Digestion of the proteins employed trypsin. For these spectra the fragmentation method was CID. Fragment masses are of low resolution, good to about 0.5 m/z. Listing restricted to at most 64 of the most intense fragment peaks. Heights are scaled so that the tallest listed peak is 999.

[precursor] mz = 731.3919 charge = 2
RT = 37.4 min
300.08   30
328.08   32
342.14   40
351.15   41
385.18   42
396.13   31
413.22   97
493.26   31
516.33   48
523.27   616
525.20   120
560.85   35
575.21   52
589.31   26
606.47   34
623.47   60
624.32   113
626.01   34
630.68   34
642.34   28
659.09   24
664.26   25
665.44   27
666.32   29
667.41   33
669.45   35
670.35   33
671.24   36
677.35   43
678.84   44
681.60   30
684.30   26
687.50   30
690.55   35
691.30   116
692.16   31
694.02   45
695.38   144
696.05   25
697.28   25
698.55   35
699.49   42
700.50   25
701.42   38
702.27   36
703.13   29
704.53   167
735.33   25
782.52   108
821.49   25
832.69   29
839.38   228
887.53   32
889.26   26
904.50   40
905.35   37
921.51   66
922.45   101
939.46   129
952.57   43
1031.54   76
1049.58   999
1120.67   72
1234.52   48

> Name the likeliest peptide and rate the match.
LNNAPLGSATPGPPR
Reliability: firm, 99%

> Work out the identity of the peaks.
  342.14 b3
  385.18 a4
  396.13 b4-NH3
  413.22 b4
  493.26 b5-NH3
  523.27 y5
  525.20 y11++
  560.85 y12++
  623.47 b6
  624.32 y6
  677.35 y7-H2O
  695.38 y7
  782.52 y8
  839.38 y9
  921.51 b10-H2O
  922.45 b10-NH3
  939.46 b10
  952.57 y10
  1031.54 y11-H2O
  1049.58 y11
  1120.67 y12